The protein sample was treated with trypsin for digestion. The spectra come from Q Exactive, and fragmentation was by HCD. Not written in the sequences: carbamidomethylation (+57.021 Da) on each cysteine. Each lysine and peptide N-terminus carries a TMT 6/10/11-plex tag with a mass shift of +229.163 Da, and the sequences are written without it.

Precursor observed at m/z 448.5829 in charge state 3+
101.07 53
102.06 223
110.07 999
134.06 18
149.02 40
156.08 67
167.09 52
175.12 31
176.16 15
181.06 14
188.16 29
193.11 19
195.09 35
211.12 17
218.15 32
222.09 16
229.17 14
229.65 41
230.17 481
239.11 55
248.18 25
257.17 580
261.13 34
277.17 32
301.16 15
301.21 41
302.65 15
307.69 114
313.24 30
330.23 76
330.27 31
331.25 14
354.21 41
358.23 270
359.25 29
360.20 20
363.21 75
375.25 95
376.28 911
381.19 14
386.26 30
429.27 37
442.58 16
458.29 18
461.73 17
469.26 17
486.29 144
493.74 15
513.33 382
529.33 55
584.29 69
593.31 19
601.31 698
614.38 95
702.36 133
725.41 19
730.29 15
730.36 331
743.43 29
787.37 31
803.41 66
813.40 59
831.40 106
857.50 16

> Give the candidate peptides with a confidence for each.
QQDETHK
Confidence in the match: 0.99

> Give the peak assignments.
mz,ion
110.07,Imm-H
376.28,y1
601.31,b3
257.17,y2++
230.17,intact tag
513.33,y2
730.36,b4
358.23,b1
102.06,Imm-E
486.29,b2
702.36,a4
307.69,y3++
831.40,b5
614.38,y3
330.23,a1
363.21,y4-H2O++
584.29,b3-NH3
803.41,a5
813.40,b5-H2O
239.11,TH internal
101.07,Imm-Q
743.43,y4
359.25,y1-NH3
725.41,y4-H2O
458.29,a2
211.12,TH-CO internal
469.26,b2-NH3
442.58,prec-H2O+++

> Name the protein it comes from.
Testis-expressed protein 10 (TEX10, Q9NXF1), residues 372 to 378.

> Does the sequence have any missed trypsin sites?
No site was missed.

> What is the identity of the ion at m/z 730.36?
m/z 730.36 = b4; the first 4 residues (QQDE), charge 1+.

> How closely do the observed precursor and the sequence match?
Theoretical m/z = 448.5822, thus error = +1.6 ppm.